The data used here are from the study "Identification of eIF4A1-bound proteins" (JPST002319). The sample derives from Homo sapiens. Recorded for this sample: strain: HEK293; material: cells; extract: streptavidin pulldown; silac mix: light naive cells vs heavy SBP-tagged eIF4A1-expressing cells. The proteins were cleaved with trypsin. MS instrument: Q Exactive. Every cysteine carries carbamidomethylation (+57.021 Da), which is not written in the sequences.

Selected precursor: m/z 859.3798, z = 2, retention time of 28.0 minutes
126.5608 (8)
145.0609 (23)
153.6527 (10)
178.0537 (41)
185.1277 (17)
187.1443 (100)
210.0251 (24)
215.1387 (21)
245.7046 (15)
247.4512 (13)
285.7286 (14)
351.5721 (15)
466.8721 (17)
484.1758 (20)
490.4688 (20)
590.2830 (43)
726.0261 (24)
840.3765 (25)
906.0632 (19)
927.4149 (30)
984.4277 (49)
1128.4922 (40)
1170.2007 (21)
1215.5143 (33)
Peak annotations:
187.1443,a2
984.4277,y10
590.2830,b7
1128.4922,b13
1215.5143,b14
927.4149,y9
840.3765,y8
145.0609,SG internal
215.1387,b2
185.1277,y1
Peptide candidates:
1. TLSGSGSGSGSSYSGSSSR[Label:13C(6)15N(4)]	90%
Theoretical neutral mass: 1716.7426 Da
Protein match: Zinc finger CCCH domain-containing protein 18 (ZC3H18, Q86VM9)
Observed mass: 1716.745 Da
Residues whose order the peaks leave open: T1-L2, S3-S7, G8-S9, S12-Y13, G15-S18